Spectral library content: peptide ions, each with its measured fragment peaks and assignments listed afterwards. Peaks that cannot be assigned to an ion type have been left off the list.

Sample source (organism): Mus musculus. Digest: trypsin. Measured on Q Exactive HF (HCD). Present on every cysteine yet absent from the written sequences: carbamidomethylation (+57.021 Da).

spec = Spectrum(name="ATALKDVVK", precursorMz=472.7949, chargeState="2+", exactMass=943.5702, Mz=[129.103,130.087,145.097,147.113,155.082,173.092,226.119,242.187,244.129,246.182,343.198,345.250,357.214,428.251,442.267,460.277,588.374,600.336,699.405,701.456,772.494], y=[999,599,496,624,461,326,520,91,186,159,173,169,130,190,234,253,376,177,142,300,280], ion=["y1-H2O","y1-NH3","a2","y1","b2-H2O","b2","b3-H2O","int. LK","b3","y2","int. KDV","y3","b4","int. ALKD","y4-H2O","y4","y5","b6","b7","y6","y7"])
Confidence: 99%

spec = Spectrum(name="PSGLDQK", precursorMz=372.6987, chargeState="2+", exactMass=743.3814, Mz=[129.103,130.087,143.118,147.113,157.097,167.082,171.113,185.092,224.103,242.113,244.093,257.161,258.145,275.172,327.203,355.198,390.199,470.225,560.306,647.337], y=[505,515,44,999,154,32,31,52,36,29,28,117,309,115,48,29,55,44,43,144], ion=["y1-H2O","y1-NH3","int. GL-CO","y1","a2","b2-H2O","int. GL","b2","b3-H2O","b3","int. DQ","y2-H2O","y2-NH3","y2","a4","b4","y3","b5","y5","y6"])
Confidence: 99%

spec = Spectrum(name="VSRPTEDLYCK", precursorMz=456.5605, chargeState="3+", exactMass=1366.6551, Mz=[129.103,130.087,133.043,136.076,147.113,187.108,289.133,290.117,307.144,343.209,443.178,470.208,583.292,785.380], y=[729,297,241,999,422,178,123,98,650,113,93,330,111,283], ion=["y1-H2O","y1-NH3","Imm-C(cam)","Imm-Y","y1","b2","y2-H2O","y2-NH3","y2","b3","int. PTED","y3","y4","b7"])
Confidence: 99%